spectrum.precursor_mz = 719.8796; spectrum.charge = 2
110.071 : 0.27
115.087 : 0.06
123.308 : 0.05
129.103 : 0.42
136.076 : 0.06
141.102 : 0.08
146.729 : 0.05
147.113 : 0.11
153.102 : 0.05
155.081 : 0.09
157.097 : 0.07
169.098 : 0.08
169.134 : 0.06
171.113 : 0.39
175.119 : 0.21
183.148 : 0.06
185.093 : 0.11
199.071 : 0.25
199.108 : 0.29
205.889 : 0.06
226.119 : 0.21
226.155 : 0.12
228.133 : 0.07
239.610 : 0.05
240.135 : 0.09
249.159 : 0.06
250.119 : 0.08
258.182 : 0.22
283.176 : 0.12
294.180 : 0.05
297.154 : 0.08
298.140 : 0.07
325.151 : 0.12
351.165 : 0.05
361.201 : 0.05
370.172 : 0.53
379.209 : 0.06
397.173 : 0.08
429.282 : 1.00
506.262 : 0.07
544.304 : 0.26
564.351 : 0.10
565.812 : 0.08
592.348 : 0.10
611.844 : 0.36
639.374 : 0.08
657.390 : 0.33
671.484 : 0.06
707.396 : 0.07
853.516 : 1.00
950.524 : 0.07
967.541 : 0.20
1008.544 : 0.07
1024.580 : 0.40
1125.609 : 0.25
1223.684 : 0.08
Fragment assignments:
- 147.113: y1 +K
- 429.282: y4 +GPK
- 544.304: y5 +D
- 657.390: y6 +L
- 853.516: y8 +PV
- 1024.580: y10 +GN
- 611.844: y12^2 +PT
- 129.103: y1-H2O
- 258.182: y2-NH3
- 639.374: y6-H2O
- 950.524: y9-NH3
- 199.071: b2-H2O
- 397.173: b4-H2O
- 155.081: int GP
- 157.097: int SP-CO
- 171.113: int PT-CO
- 185.093: int SP
- 199.108: int PT
- 226.155: int PK
- 283.176: int GPK
- 370.172: int PTGN
Best match: (ac)-SSPTGNPVLDGPKK - 0.99
Modified residues: acetylation on the N-terminus
Molecular formula: C62H103N17O22
Mass error: -1.2 ppm
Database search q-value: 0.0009
Protein: Cystathionine beta-lyase (NCU00522, Q7SCL5)
Location: 2-15
Organism: Neurospora crassa
Measured neutral mass: 1437.745 Da
Stretches of unproven order: S1-S2, P3-T4, G5-N6, P7-V8, G11-K13

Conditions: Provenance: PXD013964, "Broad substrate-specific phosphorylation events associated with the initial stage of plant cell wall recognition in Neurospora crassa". Source species: Neurospora crassa. The proteins underwent trypsin digestion. Acquisition instrument: Q Exactive.